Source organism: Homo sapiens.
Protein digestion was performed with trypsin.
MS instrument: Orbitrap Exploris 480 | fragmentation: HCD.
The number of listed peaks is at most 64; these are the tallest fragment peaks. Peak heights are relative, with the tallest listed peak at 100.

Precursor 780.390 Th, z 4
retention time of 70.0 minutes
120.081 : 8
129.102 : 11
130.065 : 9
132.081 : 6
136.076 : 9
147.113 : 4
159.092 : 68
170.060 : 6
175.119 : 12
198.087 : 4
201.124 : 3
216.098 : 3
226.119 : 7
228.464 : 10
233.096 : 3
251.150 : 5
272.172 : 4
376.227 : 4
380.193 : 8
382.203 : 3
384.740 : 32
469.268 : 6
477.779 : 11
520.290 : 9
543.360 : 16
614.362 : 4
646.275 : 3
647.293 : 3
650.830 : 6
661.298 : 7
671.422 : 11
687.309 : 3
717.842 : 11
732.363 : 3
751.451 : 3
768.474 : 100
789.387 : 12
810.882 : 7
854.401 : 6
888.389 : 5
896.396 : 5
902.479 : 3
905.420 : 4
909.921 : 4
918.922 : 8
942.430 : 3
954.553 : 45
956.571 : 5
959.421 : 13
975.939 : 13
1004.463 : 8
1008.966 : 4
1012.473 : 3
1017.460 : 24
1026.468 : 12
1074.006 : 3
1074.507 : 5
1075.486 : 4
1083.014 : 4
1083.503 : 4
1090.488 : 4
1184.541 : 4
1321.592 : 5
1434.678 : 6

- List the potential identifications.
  {"LEHGSYSNAPQHIWSENTIWPQGVLVR": "secure"}

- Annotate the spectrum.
  imm(Y) 136.076, imm(W) 159.092, y1 175.119, int. NT-18 198.087, int. NT 216.098, int. PQ 226.119, int. HI 251.150, y7-17^2 376.227, b3 380.193, y7^2 384.740, y8-17^2 469.268, y8^2 477.779, y5 543.360, b12^2 661.298, y6 671.422, b6 687.309, b13^2 717.842, y7-17 751.451, y7 768.474, b14^2 810.882, b15^2 854.401, b8 888.389, b16-18^2 909.921, b16^2 918.922, y8 954.553, b9 959.421, b17^2 975.939, b18-18^2 1017.460, b18^2 1026.468, b19-18^2 1074.006, b19-17^2 1074.507, b19^2 1083.014, b11 1184.541, b12 1321.592, b13 1434.678